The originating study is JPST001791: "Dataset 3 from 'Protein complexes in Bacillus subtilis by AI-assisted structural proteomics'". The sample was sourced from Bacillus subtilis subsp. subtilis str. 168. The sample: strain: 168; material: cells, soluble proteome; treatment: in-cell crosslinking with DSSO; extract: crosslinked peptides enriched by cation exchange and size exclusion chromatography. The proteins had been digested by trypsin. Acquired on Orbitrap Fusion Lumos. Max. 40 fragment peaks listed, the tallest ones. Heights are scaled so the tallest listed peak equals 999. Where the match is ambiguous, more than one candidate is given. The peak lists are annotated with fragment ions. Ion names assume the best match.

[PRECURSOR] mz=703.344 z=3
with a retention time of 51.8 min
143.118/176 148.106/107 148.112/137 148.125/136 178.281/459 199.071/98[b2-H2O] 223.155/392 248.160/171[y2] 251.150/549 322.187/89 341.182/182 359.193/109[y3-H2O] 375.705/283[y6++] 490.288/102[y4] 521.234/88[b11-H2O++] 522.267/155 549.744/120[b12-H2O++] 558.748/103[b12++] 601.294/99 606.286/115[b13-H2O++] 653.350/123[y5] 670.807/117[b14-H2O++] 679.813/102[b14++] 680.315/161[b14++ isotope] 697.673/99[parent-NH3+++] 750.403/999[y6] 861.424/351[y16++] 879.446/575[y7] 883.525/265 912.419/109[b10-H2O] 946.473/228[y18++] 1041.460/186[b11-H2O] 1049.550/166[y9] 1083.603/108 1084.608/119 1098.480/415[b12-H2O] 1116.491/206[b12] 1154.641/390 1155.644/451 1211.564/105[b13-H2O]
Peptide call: ESGIGREGGSEGIEPYLETK
Reliability: 0.90
Other candidates: none
Chemical formula: C89H142N24O35 | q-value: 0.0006 | Protein's organism: Bacillus subtilis | Order not fixed by the main ion series: E1-S2, G3-I4, G5-E11, L17-E18, T19-K20